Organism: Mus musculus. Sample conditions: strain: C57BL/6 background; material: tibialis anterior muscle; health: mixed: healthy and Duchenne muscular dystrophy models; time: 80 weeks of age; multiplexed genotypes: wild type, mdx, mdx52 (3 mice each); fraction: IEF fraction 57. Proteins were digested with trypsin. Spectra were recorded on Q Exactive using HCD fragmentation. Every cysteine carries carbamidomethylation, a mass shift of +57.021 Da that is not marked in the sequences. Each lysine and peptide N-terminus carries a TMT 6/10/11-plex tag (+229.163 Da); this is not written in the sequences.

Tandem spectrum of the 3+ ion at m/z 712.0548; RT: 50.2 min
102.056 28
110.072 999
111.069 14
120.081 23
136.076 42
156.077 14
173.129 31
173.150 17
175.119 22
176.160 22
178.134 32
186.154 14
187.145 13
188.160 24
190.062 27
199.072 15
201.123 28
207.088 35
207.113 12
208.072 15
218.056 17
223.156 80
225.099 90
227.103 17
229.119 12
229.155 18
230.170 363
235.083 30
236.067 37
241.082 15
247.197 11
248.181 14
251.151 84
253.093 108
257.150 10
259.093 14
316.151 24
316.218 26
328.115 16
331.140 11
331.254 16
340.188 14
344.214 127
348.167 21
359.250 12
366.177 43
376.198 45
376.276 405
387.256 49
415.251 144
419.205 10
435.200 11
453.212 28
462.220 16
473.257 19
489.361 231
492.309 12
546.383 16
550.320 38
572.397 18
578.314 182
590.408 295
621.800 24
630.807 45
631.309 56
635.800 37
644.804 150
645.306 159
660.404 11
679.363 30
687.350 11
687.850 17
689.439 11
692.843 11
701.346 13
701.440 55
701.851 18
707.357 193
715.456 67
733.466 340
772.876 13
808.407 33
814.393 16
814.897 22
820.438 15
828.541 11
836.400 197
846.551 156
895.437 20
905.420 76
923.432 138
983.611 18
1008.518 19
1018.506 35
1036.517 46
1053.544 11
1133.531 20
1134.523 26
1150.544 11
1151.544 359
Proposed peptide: NAYEESLDHLE[Methyl]TLK, probability 90%
PTMs: methylation on E11
Elemental formula: C89[13C]8H154N20[15N]2O31
Intensity explained: 87%
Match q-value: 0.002
Neutral mass: 2133.143 Da
Order taken from the database: none
Peak labels:
| m/z | ion |
|---|---|
| 376.276 | y1 |
| 489.361 | y2 |
| 590.408 | y3 |
| 733.466 | y4 |
| 846.551 | y5 |
| 983.611 | y6 |
| 492.309 | y6^2+ |
| 344.214 | b1 |
| 415.251 | b2 |
| 578.314 | b3 |
| 707.357 | b4 |
| 836.400 | b5 |
| 923.432 | b6 |
| 1036.517 | b7 |
| 1151.544 | b8 |
| 644.804 | b9^2+ |
| 701.346 | b10^2+ |
| 772.876 | b11^2+ |
| 359.250 | y1-17 |
| 572.397 | y3-18 |
| 715.456 | y4-18 |
| 828.541 | y5-18 |
| 905.420 | b6-18 |
| 1018.506 | b7-18 |
| 1133.531 | b8-18 |
| 1134.523 | b8-17 |
| 635.800 | b9-18^2+ |
| 814.393 | b12-18^2+ |
| 316.218 | a1 |
| 387.256 | a2 |
| 550.320 | a3 |
| 679.363 | a4 |
| 808.407 | a5 |
| 895.437 | a6 |
| 1008.518 | a7 |
| 173.129 | internal-SL-28 |
| 201.123 | internal-SL |
| 223.156 | internal-HL-28 |
| 225.099 | internal-DH-28 |
| 229.119 | internal-LD |
| 229.155 | internal-LE[Methyl]-28 |
| 241.082 | internal-EE-18 |
| 251.151 | internal-HL |
| 253.093 | internal-DH |
| 257.150 | internal-LE[Methyl] |
| 259.093 | internal-EE |
| 316.151 | internal-SLD |
| 366.177 | internal-LDH |
| 453.212 | internal-SLDH |
| 102.056 | imm(E) |
| 110.072 | imm(H) |
| 136.076 | imm(Y) |
| 230.170 | whole tag |
| 645.306 | b9^2+ M+1 |
| 701.851 | b10^2+ M+1 |
| 814.897 | b12-18^2+ M+1 |